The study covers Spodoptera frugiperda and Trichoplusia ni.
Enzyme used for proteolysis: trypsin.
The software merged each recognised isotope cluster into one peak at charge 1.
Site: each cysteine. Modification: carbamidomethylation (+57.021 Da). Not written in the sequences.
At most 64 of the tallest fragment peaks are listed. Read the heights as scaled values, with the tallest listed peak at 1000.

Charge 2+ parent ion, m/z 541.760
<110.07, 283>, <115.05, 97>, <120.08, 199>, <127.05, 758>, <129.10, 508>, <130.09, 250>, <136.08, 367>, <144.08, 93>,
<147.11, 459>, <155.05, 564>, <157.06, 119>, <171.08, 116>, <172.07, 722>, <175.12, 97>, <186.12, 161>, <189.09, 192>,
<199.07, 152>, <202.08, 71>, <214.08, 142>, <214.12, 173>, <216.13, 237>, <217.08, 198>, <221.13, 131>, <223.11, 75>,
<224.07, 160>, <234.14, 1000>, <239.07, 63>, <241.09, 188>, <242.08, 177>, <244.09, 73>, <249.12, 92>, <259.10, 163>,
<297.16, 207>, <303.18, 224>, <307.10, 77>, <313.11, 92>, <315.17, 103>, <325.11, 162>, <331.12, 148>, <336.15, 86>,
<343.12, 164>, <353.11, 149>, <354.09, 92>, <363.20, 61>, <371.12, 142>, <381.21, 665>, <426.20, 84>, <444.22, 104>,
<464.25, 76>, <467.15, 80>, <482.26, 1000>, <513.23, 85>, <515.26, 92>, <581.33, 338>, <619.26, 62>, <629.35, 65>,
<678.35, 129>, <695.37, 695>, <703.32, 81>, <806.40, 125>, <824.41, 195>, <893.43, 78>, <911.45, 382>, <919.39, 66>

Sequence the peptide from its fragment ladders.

With m/z 541.760 and charge 2+, the precursor has a neutral mass of 1081.505 Da.

y ions: C-terminus first, starting mass water plus a proton (19.018):
y1 147.11: +128.09 = K
y2 234.14: +87.03 = S
y3 381.21: +147.07 = F
y4 482.26: +101.05 = T
y5 581.33: +99.07 = V
y6 695.37: +114.04 = N
y7 824.41: +129.04 = E
y8 911.45: +87.04 = S
MH+ - last y ion: 171.06 = tentatively G + N, order unknown

b ions: N-terminus first, starting mass one proton (1.007):
b2 172.07: +171.06 = tentatively G + N, order unknown
b3 259.10: +87.03 = S

What the steps support is <gap 171.06>SENVTFSK; they leave the rest open.

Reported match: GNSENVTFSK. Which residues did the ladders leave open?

The gap of 171.06 is GN, calculated 171.064.
The whole peptide comes to 1081.504 Da, against 1081.505 measured.

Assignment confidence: very strong
Ion assignments: imm F = 120.08, y1-H2O = 129.10, y1-NH3 = 130.09, a2 = 144.08, y1 = 147.11, b2-NH3 = 155.05, b2 = 172.07, int NV-CO = 186.12, int SE-CO = 189.09, int SE-H2O = 199.07, int NS = 202.08, int NV = 214.12, y2-H2O = 216.13, int SE = 217.08, int TF-CO = 221.13, y2 = 234.14, b3-H2O = 241.09, b3-NH3 = 242.08, int EN = 244.09, int TF = 249.12, b3 = 259.10, int NVT-H2O = 297.16, int NSE-H2O = 313.11, int NVT = 315.17, int NSE = 331.12, int TFS = 336.15, y3-H2O = 363.20, b4-NH3 = 371.12, y3 = 381.21, y4-H2O = 464.25, y4 = 482.26, y5 = 581.33, y6-NH3 = 678.35, y6 = 695.37, y7-H2O = 806.40, y7 = 824.41, y8-H2O = 893.43, y8 = 911.45